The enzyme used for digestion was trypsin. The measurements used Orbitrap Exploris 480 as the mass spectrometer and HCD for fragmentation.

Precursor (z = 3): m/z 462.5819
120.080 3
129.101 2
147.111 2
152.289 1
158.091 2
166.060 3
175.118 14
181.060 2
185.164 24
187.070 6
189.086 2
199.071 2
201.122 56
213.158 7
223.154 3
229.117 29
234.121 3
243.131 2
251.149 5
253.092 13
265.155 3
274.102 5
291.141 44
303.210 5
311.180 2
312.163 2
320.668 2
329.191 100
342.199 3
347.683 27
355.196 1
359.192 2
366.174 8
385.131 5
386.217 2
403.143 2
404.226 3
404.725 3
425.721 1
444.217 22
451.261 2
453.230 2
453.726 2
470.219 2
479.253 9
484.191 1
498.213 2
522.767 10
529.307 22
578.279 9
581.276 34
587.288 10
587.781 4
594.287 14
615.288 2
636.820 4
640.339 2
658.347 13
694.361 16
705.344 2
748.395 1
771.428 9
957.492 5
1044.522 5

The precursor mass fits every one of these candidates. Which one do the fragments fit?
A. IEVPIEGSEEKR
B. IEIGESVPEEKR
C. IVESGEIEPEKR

It's C: IVESGEIEPEKR.

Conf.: confident
Annotated peaks: {"y1-NH3": 158.09, "y1": 175.12, "a2": 185.16, "b2": 213.16, "y4²⁺": 265.16, "internal ESG": 274.10, "y2": 303.21, "y5-H2O²⁺": 320.67, "b3": 342.20, "internal PEK": 355.20, "y6²⁺": 386.22, "internal ESGE": 403.14, "y8²⁺": 479.25, "y9²⁺": 522.77, "y4": 529.31, "y10-H2O²⁺": 578.28, "y10²⁺": 587.29, "b6": 615.29, "y11²⁺": 636.82, "y5-H2O": 640.34, "y5": 658.35, "y6": 771.43, "y8": 957.49, "y9": 1044.52}